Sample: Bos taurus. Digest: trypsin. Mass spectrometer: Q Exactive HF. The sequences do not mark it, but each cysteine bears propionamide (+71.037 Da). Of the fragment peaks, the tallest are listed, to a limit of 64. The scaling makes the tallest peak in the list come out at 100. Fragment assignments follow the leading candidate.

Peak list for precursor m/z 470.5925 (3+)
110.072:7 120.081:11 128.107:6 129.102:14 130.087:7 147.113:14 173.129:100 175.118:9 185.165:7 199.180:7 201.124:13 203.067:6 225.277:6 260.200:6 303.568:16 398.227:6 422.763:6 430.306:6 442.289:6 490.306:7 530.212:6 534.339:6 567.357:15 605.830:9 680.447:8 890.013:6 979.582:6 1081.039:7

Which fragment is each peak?
m/z 147.113: y1 +K
m/z 260.200: y2 +L
m/z 430.306: y4 +GL
m/z 567.357: y5 +H
m/z 680.447: y6 +L
m/z 979.582: y9 +GEL
m/z 490.306: y9^2
m/z 201.124: b2 +SI
m/z 129.102: y1-H2O
m/z 130.087: y1-NH3
m/z 173.129: a2
m/z 110.072: imm(H)

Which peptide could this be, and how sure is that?
SIDDGELLHGLLK
Match confidence: 0.99

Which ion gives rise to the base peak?
For m/z 173.129, the assignment is a2: the first 2 residues (SI), charge 1+, minus CO.

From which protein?
E3 ubiquitin-protein ligase listerin (LTN1, F1MTS8), residues 1226 to 1238.